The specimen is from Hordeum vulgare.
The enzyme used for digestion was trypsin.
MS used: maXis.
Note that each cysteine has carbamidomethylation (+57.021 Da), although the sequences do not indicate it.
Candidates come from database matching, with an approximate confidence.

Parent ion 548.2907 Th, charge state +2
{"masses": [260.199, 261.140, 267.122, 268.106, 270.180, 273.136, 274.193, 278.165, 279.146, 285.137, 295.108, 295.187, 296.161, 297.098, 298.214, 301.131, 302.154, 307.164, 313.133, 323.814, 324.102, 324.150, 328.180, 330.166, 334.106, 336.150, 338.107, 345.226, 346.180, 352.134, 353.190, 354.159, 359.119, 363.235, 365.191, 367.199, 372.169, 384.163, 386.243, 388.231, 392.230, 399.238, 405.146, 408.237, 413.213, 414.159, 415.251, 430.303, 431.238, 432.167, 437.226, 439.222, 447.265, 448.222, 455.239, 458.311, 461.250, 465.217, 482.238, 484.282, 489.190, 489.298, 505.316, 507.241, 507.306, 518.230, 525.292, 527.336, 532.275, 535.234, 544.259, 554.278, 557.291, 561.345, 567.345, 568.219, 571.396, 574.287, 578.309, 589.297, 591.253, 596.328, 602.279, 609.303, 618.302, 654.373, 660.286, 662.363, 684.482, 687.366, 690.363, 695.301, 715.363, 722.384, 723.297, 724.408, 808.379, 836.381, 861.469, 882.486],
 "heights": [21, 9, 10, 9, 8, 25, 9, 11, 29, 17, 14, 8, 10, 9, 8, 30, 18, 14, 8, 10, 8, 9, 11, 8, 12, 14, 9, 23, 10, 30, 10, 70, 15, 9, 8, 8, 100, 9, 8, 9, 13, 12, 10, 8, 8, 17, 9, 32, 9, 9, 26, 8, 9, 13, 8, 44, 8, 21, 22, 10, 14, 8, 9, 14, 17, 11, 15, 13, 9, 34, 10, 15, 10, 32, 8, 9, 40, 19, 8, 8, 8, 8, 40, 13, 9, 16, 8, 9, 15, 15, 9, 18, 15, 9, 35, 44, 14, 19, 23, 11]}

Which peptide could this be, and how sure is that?
SFHYMGLLK
Chance of being right: 99%

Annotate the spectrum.
y2 260.199
int MGL 302.154
int YMG 352.134
b3-H2O 354.159
b3 372.169
y4 430.303
y7(2+) 431.238
int YMGL 465.217
int HYMG 489.190
a4 507.241
b4 535.234
y5 561.345
a6 695.301
b6 723.297
y6 724.408
b7 836.381
y7 861.469

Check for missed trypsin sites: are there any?
Count: 0.